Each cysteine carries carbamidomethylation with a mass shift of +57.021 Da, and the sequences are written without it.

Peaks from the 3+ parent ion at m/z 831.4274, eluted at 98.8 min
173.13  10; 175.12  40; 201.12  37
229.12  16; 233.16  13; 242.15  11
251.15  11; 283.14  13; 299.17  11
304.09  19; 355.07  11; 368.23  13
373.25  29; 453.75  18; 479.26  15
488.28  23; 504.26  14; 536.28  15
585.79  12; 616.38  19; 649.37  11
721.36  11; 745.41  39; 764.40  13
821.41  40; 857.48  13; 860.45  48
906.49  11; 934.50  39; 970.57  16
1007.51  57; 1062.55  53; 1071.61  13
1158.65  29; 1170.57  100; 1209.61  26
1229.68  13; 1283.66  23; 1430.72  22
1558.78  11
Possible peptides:
1) DILHGIDGIQFIYFDEKDVVR: 99%
PTMs: none | Chemical formula: C115H174N28O34 | Error: -5.8 ppm | Intensity explained: 78% | Backbone bonds with an ion: 17 of 20 | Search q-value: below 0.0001 | Protein match: PhoH-like protein (ybeZ, A0A0K2GJL4) | Organism: Nitrospira moscoviensis | Order not shown by the fragments: D1-I2, L3-H4
Fragment assignments: 1170.57 is y9 | 1007.51 is y8 | 1062.55 is b10 | 860.45 is y7 | 175.12 is y1 | 821.41 is b8 | 934.50 is b9 | 745.41 is y6 | 201.12 is a2 | 373.25 is y3 | 1209.61 is b11 | 488.28 is y4 | 1283.66 is y10 | 1430.72 is y11 | 616.38 is y5 | 229.12 is b2 | 536.28 is b5 | 479.26 is b4 | 504.26 is y8^2+ | 764.40 is b7 | 585.79 is y9^2+ | 649.37 is b6 | 299.17 is internal GIQ | 1558.78 is y12 | 242.15 is internal IQ | 251.15 is internal LH

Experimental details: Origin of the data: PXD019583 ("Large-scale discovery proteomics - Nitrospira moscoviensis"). Organism(s): Nitrospira moscoviensis. Conditions of this sample: run type: fraction series; strain: M-1; genome: NZ_CP011801.1; material: cells; medium: NOB mineral salts medium with nitrite; setting: membrane bioreactor, steady state; extract: soluble protein fraction, high pH reversed-phase fractionated; fraction: high pH fraction 6. Proteolytic enzyme: trypsin. Recorded on Q Exactive.